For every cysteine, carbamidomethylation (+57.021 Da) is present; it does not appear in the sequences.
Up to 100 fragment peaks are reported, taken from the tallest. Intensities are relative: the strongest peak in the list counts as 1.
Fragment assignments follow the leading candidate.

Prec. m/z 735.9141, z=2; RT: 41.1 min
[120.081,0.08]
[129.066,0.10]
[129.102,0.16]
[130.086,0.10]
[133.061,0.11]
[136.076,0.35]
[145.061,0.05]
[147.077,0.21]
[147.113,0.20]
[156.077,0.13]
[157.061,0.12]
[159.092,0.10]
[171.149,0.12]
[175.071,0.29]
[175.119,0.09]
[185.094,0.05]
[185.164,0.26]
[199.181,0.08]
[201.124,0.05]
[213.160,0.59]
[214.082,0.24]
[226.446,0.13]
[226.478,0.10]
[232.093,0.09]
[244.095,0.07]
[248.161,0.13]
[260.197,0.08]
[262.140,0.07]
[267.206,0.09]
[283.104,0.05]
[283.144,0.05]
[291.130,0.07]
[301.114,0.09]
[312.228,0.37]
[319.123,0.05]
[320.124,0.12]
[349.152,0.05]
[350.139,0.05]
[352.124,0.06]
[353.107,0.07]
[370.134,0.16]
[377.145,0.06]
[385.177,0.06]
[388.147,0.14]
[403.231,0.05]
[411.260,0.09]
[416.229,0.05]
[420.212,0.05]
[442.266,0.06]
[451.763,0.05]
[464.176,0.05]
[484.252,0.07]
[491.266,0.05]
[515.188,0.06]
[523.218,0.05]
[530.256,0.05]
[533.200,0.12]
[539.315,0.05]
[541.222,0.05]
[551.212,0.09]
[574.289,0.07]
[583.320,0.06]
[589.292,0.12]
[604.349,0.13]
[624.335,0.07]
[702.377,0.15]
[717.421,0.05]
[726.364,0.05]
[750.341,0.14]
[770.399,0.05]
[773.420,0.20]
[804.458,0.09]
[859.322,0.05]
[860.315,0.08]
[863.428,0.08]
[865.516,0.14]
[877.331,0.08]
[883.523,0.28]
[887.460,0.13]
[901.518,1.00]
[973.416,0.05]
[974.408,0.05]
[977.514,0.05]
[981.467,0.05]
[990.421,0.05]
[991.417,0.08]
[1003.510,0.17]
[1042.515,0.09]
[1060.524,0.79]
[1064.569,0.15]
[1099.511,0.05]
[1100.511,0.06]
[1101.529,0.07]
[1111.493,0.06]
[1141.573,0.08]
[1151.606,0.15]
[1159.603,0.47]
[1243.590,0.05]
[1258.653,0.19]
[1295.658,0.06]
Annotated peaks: [(175.119, "y1"), (403.231, "y3"), (589.292, "y5"), (702.377, "y6"), (773.420, "y7"), (1003.510, "y9"), (1060.524, "y10"), (1159.603, "y11"), (1258.653, "y12"), (213.160, "b2"), (312.228, "b3"), (1042.515, "y10-H2O"), (1141.573, "y11-H2O"), (185.164, "a2")]
Peptide call: VLVVGTEALADEVR [99%]
Mods: none | Elemental formula: C64H111N17O22 | Precursor error: +3.2 ppm | Backbone bonds with an ion: 9 of 13 | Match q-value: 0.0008 | Neutral mass: 1469.814 Da | Order not fixed by the main ion series: V1-L2, T6-E7, A10-D11, E12-V13

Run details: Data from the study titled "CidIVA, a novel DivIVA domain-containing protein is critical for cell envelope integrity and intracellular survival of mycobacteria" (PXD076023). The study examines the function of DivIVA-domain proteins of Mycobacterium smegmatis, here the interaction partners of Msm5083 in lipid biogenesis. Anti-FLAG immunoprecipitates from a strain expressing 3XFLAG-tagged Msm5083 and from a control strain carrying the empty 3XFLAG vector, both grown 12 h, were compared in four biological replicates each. Recorded for this sample: organism: Mycobacterium smegmatis; material: cell lysate immunoprecipitate; treatment: anti-FLAG pull-down; time: 12 h growth. Peptides were generated by digestion with trypsin. Recorded with HCD fragmentation (instrument: orbitrap).